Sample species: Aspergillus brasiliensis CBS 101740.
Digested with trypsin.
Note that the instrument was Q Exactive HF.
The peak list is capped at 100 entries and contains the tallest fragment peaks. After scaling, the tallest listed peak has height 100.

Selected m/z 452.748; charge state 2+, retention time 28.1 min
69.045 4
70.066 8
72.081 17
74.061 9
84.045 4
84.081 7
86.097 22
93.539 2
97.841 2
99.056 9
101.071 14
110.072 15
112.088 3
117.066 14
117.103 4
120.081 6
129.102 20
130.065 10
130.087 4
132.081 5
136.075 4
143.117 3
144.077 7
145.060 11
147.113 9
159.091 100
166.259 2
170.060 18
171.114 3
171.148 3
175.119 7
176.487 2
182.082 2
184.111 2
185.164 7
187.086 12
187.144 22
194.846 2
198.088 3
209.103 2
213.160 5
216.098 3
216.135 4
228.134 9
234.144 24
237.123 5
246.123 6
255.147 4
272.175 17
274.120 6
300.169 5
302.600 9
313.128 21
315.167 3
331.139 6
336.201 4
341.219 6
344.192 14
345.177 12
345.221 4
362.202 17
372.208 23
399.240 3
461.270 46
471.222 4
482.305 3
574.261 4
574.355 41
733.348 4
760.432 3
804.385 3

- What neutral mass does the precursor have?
  By the relation M = (m/z − 1.00728) × 2, M is 903.481 Da.

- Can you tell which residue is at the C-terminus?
  Lysine (K).

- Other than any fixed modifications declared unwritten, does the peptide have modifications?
  Modifications to report: none.

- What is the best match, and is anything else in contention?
  * GSWIVQSK 0.99

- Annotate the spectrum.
  72.081  immonium V
84.045  immonium Q-NH3
84.081  immonium K-NH3
86.097  immonium L/I
101.071  immonium Q
117.066  a2
129.102  y1-H2O
130.087  y1-NH3
145.060  b2
147.113  y1
159.091  immonium W
185.164  internal IV-CO
198.088  internal QS-H2O
213.160  internal IV
216.098  internal QS
216.135  y2-H2O
228.134  internal VQ
234.144  y2
246.123  internal SW-CO
272.175  internal WI-CO
274.120  internal SW
300.169  internal WI
313.128  b3-H2O
315.167  internal VQS
331.139  b3
341.219  internal IVQ
344.192  y3-H2O
345.177  y3-NH3
362.202  y3
372.208  y6-NH3++
399.240  internal WIV
461.270  y4
574.355  y5
760.432  y6

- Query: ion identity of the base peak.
  What appears at m/z 159.091 is immonium W, namely the immonium ion of tryptophan.

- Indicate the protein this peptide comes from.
  BTB domain transcription factor (ASPBRDRAFT_178093, A0A1L9UKB6), residues 523 to 530.